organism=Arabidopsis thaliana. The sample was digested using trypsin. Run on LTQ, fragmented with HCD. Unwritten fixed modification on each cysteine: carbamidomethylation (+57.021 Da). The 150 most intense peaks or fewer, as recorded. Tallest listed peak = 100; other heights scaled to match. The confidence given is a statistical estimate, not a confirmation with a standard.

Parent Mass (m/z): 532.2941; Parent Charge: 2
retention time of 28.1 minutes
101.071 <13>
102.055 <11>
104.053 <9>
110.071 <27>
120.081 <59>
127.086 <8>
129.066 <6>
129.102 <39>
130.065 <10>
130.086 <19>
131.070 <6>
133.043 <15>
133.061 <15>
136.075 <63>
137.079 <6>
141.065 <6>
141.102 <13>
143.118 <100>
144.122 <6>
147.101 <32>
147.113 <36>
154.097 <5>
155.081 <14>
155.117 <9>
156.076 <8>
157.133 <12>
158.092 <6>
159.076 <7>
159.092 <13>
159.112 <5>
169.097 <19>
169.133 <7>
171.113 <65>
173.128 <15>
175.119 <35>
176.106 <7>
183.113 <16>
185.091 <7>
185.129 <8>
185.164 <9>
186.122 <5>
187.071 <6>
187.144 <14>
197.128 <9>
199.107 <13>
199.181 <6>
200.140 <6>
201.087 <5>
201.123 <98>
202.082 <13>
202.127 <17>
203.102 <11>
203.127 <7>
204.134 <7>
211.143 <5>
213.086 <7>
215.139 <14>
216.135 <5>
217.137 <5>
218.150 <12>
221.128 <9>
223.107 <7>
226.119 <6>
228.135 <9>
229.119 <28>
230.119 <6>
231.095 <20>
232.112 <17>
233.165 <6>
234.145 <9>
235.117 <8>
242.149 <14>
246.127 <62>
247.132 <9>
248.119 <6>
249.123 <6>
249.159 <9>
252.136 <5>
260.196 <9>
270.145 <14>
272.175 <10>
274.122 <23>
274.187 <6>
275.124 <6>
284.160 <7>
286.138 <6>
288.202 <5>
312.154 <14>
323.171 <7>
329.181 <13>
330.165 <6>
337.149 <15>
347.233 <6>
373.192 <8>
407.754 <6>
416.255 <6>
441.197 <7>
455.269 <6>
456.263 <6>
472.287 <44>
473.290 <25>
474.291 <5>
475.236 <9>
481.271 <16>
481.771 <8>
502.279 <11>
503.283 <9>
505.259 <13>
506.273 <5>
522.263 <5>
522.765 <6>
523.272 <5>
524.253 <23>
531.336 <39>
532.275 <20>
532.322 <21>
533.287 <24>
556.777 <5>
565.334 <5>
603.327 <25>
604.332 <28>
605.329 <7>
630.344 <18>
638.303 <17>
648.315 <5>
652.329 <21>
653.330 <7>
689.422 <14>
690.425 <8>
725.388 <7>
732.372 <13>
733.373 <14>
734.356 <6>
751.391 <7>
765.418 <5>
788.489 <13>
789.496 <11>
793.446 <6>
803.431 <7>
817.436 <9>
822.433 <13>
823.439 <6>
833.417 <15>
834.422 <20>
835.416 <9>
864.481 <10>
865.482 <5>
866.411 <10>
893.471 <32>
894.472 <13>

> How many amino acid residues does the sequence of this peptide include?
Its length is 11 residues.

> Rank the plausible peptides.
AVAGLFSAEAK
Estimated probability: 0.99

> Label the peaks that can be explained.
a2	143.118
y2-NH3	201.123
b2	171.113
Imm-F	120.081
y1-H2O	129.102
y1	147.113
y9	893.471
y6	652.329
y1-NH3	130.086
y2-NH3 isotope	202.127
b3	242.149
y3-H2O	329.181
y5	505.259
y8	822.433
y9 isotope	894.472
y2	218.150
Imm-E	102.055
internal-VAG	228.135
y6 isotope	653.330
y2-H2O	200.140
y3-NH3	330.165
a2 isotope	144.122
y8 isotope	823.439
y7	765.418
Probably co-isolated: TPAEVYAALK, charge 2, m/z 531.80; its peaks: b2 199.107, y2 260.196, b3 270.145, y5 565.334, y7 793.446, y8 864.481